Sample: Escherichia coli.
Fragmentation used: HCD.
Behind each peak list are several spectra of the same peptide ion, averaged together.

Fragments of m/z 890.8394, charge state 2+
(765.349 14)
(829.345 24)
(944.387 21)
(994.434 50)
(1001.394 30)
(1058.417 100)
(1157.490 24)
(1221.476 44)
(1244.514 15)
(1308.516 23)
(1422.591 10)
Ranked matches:
  GN[+0.9840]GENSYGGN[+0.9840]GDM[+15.9949]TYAR [85%]
Mods: deamidation on N2, deamidation on N10 and oxidation on M13 | Molecular formula: C70H101N21O32S | Intensity explained: 83% | Bond coverage: 6 of 16 | Protein match: Outer membrane porin F (ompF, P02931) | Position in protein: 48-64 | Organism: Escherichia coli | Order not fixed by the main ion series: G1-N5, G11-R17
What each peak is:
m/z 765.349: y7-CH4SO
m/z 829.345: y7
m/z 944.387: y8
m/z 1001.394: y9
m/z 1058.417: y10
m/z 1157.490: y11-CH4SO
m/z 1221.476: y11
m/z 1244.514: y12-CH4SO
m/z 1308.516: y12